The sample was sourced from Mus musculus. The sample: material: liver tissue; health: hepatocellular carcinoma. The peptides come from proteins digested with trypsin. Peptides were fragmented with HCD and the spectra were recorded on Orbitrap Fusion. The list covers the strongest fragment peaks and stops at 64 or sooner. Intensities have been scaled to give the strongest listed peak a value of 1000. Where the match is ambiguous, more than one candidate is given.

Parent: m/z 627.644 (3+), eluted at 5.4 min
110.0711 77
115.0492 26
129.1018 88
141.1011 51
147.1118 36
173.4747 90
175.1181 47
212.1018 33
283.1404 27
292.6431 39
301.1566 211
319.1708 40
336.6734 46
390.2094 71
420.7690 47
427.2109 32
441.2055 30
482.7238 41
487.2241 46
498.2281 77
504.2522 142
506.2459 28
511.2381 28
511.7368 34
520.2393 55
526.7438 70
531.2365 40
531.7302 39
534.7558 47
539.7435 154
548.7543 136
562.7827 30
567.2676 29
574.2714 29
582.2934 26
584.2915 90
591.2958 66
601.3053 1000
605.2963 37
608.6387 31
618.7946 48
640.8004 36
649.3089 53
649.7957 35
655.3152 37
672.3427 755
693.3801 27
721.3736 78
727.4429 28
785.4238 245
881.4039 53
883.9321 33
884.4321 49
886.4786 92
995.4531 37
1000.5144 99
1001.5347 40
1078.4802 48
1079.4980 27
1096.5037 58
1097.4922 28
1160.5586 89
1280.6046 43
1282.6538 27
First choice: K[GG]NNIHC[Carbamidomethyl]NTIAPNAGSR [99%]
Modified residues: a diglycine remnant of ubiquitin on K1 and carbamidomethylation on C6
Formula: C75H125N29O26S
Theoretical neutral mass: 1879.9071 Da
Bond coverage: 11 of 15
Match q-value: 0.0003
From protein: Peroxisomal multifunctional enzyme type 2 (Hsd17b4, P51660)
Precursor neutral mass: 1879.910 Da
Annotated peaks: immonium H (110.0711), y1 (175.1181), PN internal (212.1018), APN internal (283.1404), y6-NH3(2+) (292.6431), y6(2+) (301.1566), y3 (319.1708), y7(2+) (336.6734), y4 (390.2094), b6(2+) (441.2055), y5-NH3 (487.2241), b7(2+) (498.2281), y5 (504.2522), b8-H2O(2+) (539.7435), b8(2+) (548.7543), y6 (601.3053), b9(2+) (605.2963), b10(2+) (640.8004), y12(2+) (649.3089), y7-NH3 (655.3152), y7 (672.3427), a5 (693.3801), b5 (721.3736), y8 (785.4238), b6 (881.4039), y9 (886.4786), b7 (995.4531), y10 (1000.5144), b8-H2O (1078.4802), b8 (1096.5037), y11 (1160.5586), b10 (1280.6046)